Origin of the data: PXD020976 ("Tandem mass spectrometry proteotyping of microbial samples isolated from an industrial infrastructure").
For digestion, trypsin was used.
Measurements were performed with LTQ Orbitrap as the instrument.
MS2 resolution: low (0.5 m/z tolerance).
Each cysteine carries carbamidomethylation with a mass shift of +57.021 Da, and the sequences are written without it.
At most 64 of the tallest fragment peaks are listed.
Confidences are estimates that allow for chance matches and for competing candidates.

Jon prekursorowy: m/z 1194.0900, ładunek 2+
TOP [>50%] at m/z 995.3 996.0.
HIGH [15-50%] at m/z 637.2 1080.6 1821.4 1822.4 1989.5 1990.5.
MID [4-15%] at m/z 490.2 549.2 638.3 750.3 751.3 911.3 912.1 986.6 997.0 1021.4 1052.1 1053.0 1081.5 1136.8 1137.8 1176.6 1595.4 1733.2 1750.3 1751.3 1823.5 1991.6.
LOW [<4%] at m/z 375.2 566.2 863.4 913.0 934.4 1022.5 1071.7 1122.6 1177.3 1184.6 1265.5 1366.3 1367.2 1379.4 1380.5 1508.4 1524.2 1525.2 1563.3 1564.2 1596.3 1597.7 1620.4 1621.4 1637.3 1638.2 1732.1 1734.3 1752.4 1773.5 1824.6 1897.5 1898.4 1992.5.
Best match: NLGLPAPESENEDSALIFDSLR
Certainty: 99%
Close rivals: none
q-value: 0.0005 | Order not shown by the fragments: N1-L2, P5-A6, P7-S9, E12-D13, S20-R22
Annotation: [(375.2, "y3"), (490.2, "y4"), (549.2, "b6-NH3"), (566.2, "b6"), (637.2, "y5"), (638.3, "y5 isotope"), (750.3, "y6"), (751.3, "y6 isotope"), (863.4, "y7"), (911.3, "y16++"), (934.4, "y8"), (995.3, "y18++"), (1021.4, "y9"), (1022.5, "y9 isotope"), (1052.1, "y19++"), (1080.6, "y20++"), (1122.6, "b11"), (1136.8, "y21++ or y10"), (1265.5, "y11"), (1379.4, "y12"), (1380.5, "y12 isotope"), (1508.4, "y13"), (1821.4, "y16"), (1822.4, "y16 isotope"), (1989.5, "y18"), (1990.5, "y18 isotope")]